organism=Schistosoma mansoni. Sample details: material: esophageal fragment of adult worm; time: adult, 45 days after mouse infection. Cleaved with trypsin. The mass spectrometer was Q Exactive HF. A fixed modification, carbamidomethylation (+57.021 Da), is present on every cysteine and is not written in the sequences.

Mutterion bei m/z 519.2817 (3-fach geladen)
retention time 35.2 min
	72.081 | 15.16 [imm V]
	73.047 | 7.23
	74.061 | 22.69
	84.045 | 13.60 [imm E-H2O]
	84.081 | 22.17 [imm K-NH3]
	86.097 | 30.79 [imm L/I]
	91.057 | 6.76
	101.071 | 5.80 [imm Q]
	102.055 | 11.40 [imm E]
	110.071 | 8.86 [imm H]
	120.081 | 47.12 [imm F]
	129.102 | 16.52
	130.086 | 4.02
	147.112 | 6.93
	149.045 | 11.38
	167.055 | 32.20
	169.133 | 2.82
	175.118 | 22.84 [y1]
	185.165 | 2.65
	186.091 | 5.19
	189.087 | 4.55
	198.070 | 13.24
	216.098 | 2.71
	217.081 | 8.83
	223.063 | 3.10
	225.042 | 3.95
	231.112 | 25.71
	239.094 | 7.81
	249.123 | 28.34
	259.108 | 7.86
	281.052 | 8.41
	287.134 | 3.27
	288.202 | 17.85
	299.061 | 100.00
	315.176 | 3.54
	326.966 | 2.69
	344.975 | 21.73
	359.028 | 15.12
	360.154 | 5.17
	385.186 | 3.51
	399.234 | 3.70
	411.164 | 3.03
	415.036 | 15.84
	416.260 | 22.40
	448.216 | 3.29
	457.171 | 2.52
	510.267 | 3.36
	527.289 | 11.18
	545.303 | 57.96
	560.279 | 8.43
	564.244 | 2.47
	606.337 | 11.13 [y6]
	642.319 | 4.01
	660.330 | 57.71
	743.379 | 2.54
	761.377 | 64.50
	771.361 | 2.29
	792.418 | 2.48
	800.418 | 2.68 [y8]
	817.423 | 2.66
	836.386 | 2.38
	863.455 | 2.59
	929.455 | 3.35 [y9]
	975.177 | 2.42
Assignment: KVSQAIEGHAAAFAR
Posterior probability: 65%
Not ruled out: something unlisted 35%
Further peaks fit a co-eluting peptide: EFTDEQLR/2 at m/z 519.25, with y2 288.202, y3 416.260, y4 545.303, y5 660.330, y6 761.377